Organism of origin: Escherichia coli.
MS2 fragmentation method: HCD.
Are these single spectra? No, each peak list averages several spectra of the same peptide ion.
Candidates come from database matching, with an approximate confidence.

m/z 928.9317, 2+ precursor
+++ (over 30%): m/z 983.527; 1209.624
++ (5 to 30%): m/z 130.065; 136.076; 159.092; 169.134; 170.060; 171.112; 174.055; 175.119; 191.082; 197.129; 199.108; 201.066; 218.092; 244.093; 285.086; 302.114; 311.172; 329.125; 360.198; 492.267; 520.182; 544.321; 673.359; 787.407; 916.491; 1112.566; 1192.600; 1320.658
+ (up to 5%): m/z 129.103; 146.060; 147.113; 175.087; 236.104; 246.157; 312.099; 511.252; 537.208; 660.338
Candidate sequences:
- WDW[Dioxidation]QPEPVNEALNAR - 98%
Chemical formula: C82H117N23O27
Theoretical neutral mass: 1855.8489 Da
Intensity explained: 69%
Taxon: Escherichia coli
Stretches of unproven order: W1-D2, P7-V8, A11-L12
Ions assigned: imm. W 159.092 | internal PV-CO 169.134 | y(1) 175.119 | internal PV 197.129 | internal NE 244.093 | y(2) 246.157 | b(2) 302.114 | internal PVN 311.172 | y(3) 360.198 | y(9)++ 492.267 | internal PVNEA 511.252 | b(3) 520.182 | y(5) 544.321 | y(12)-H2O++ 660.338 | y(6) 673.359 | y(7) 787.407 | y(9) 983.527 | y(10) 1112.566 | y(11)-NH3 1192.600 | y(11) 1209.624 | y(12)-NH3 1320.658